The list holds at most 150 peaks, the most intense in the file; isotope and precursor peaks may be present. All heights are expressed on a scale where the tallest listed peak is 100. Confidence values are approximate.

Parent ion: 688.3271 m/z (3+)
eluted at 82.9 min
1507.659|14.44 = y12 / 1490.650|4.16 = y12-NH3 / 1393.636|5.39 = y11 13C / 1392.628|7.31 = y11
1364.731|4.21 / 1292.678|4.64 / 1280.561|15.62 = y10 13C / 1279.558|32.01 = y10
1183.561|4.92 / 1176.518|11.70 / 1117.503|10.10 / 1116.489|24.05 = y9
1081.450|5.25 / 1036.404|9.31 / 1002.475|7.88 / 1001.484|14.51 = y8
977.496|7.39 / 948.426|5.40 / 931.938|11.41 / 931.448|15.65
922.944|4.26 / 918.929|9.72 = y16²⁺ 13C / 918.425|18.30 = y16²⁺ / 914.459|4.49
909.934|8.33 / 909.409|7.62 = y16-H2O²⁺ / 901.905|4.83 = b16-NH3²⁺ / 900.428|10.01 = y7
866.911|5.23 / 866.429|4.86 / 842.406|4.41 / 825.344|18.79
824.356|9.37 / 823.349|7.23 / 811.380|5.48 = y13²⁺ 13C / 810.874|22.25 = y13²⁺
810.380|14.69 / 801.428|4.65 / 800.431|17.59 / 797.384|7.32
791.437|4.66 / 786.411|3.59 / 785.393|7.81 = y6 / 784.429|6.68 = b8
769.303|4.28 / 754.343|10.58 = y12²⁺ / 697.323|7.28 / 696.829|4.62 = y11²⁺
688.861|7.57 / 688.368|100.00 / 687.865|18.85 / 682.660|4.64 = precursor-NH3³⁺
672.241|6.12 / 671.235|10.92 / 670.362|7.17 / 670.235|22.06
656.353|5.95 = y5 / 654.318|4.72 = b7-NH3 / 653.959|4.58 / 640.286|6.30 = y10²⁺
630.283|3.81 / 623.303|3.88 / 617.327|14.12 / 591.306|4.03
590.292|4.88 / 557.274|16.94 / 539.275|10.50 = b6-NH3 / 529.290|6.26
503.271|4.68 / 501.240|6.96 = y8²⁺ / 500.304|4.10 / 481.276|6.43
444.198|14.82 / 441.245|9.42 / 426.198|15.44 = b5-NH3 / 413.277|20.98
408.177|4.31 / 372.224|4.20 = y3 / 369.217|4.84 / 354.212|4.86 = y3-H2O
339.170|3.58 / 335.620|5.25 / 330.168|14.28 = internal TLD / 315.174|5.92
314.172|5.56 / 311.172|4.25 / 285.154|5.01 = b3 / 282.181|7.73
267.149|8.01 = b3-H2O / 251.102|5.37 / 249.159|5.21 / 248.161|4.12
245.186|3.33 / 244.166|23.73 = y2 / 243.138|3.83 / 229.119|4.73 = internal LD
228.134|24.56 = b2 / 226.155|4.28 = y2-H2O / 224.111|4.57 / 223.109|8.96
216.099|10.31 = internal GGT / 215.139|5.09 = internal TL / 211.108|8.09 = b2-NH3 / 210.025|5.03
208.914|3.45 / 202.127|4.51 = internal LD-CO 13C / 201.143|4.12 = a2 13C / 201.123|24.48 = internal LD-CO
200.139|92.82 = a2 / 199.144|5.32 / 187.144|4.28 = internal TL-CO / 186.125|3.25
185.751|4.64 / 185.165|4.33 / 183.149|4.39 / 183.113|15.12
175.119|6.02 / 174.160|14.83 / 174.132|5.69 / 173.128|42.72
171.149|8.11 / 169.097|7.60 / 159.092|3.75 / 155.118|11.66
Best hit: NLGGTLDLYDTDEHFQPK
Reliability: 99%
Modifications: none; Monoisotopic mass: 2061.9643 Da; Precursor mass error: -2.4 ppm; Explained intensity: 41%; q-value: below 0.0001; Neutral mass: 2061.959 Da; Order not shown by the fragments: N1-L2, G4-T5, H14-F15, P17-K18

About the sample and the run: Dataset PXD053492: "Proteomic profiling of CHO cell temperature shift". The sample was prepared from Cricetulus griseus. The digest was prepared with trypsin. The instrument in this experiment was Orbitrap Eclipse; ions were fragmented by HCD.